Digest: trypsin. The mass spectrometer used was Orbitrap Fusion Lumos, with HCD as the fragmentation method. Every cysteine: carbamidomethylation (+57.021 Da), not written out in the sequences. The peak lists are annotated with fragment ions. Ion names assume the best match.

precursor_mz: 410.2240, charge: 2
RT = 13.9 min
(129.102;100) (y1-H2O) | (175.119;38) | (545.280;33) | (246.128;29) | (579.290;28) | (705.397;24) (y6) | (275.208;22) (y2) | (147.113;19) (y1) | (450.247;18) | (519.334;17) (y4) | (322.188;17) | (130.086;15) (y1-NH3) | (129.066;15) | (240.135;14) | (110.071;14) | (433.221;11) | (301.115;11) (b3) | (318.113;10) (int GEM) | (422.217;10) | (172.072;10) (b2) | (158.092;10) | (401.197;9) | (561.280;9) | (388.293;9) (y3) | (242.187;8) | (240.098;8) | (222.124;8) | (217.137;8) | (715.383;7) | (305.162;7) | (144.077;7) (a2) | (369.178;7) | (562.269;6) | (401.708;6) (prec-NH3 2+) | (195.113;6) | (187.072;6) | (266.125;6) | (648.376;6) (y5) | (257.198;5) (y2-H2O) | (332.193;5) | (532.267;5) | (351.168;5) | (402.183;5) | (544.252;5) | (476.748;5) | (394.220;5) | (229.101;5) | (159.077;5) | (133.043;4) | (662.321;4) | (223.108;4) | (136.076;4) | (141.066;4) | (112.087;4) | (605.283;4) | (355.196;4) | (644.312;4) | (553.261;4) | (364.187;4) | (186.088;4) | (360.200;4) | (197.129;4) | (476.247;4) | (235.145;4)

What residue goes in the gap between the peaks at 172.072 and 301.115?
The separation is 129.043, consistent with glutamate (E) at residue mass 129.043.

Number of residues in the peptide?
Residues: 7.

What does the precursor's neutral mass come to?
That works out to 818.433 Da: (m/z − 1.00728) × 2.

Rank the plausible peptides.
NGEMIKK
Conf.: 0.99